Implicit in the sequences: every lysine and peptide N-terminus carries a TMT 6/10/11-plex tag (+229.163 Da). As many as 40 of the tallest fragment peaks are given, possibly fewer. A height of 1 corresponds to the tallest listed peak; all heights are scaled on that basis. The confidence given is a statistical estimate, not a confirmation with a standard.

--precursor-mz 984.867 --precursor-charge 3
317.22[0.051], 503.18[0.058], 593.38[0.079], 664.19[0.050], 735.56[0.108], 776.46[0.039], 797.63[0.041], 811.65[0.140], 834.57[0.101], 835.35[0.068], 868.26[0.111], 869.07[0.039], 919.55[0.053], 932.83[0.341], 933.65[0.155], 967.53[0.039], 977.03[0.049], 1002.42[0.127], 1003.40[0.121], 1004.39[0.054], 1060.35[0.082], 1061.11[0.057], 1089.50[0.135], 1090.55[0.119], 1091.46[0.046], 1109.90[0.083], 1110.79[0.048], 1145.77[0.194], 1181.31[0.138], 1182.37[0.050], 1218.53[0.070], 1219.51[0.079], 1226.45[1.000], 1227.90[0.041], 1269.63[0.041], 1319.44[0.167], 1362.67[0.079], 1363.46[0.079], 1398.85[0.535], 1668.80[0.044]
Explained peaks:
593.38: y5
664.19: y6
735.56: y7
1002.42: y10
1089.50: y11
1218.53: y12
317.22: b1
503.18: b2
919.55: b6
811.65: b13++
868.26: b14++
932.83: b15++
1060.35: b18++
1109.90: b19++
834.57: y17++ or y8
Top candidate: SWPGYVRPLPPAAIESPAVAAPAYSR [probable]
Mods: only the fixed ones | Molecular formula: C135[13C]4H211N34[15N]O36 | Monoisotopic mass: 2951.5861 Da | Share of listed intensity explained: 32% | Cleavages seen: 11 of 25 | Precursor neutral mass: 2951.579 Da | Cleavage: one end was not made by the enzyme | Residues whose order the peaks leave open: P3-V6, R7-A13, P17-A18, P22-R26

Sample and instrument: The material is from Homo sapiens. Sample details: material: nuclear lysate; extract: streptavidin enrichment of biotin-tagged chromatin proteins. Protein digestion was performed with trypsin. Instrument: LTQ Orbitrap (fragmentation by CID). Fragments were measured at unit resolution, so match them within 0.5 m/z.